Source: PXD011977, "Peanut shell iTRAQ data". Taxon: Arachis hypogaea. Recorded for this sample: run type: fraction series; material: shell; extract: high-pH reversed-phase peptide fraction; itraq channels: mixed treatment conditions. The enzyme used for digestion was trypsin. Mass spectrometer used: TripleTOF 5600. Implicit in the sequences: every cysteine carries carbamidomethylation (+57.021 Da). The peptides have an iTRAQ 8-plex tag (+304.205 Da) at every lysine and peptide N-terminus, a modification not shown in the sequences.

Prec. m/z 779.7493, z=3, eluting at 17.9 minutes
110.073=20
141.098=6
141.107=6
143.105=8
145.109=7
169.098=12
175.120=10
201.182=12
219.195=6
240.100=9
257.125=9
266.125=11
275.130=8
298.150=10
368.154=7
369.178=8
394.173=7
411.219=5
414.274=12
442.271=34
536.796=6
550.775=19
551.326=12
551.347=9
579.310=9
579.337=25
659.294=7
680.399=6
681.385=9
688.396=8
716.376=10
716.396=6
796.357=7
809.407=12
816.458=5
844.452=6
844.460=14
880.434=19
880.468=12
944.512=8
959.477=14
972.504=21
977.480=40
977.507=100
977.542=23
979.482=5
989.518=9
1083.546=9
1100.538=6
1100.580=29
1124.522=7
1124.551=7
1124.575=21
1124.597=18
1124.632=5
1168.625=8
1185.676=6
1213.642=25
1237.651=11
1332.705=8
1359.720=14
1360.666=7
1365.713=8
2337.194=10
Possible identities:
1) HHHQQQLFPAEASSFLR, 99%
Error: +7.7 ppm; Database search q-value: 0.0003
Annotation: H immonium 110.073 | internal PA 169.098 | y1 175.120 | internal QQ 257.125 | internal HQ 266.125 | internal PAEA 369.178 | a1 414.274 | b1 442.271 | a2 551.326 | b2 579.337 | a3 688.396 | b3 716.396 | y7 809.407 | a4 816.458 | b4 844.452 | y8 880.468 | a5 944.512 | y9-H2O 959.477 | b5 972.504 | y9 977.507 | b6-NH3 1083.546 | b6 1100.580 | y10 1124.575 | b7 1213.642 | y11 1237.651 | y12 1365.713